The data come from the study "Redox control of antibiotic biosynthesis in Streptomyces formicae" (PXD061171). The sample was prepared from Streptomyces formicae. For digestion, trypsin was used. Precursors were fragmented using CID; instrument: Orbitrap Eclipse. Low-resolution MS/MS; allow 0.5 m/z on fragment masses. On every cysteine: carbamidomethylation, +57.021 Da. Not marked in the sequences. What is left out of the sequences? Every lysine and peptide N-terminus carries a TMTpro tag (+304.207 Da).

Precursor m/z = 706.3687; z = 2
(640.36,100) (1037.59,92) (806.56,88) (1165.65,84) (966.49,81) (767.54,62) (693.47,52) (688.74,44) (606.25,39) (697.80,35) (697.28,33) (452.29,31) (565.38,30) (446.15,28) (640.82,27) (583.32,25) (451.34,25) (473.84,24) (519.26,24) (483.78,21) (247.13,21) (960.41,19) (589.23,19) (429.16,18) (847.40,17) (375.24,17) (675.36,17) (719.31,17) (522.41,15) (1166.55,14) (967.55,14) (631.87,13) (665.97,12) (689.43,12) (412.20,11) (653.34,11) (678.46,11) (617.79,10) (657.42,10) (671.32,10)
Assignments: y2 +NN at 247.13, y3 +Q at 375.24, y4 +A at 446.15, y5 +C at 606.25, y6 +L at 719.31, y7 +Q at 847.40, y8 +L at 960.41, b1 +F at 452.29, b2 +L at 565.38, b3 +Q at 693.47, b4 +L at 806.56, b5 +C at 966.49, b6 +A at 1037.59, b7 +Q at 1165.65, y4-NH3 at 429.16, y5-NH3 at 589.23, b3-H2O at 675.36, p-H2O++ at 697.80, b5 13C at 967.55, b7 13C at 1166.55
Peptide call: FLQLCAQNN
P(correct): 99%
Elemental formula: C55[13C]7H99N15[15N]2O18S
Precursor error: -1.5 ppm
Matched intensity: 59%
Cleavage: one end was not made by the enzyme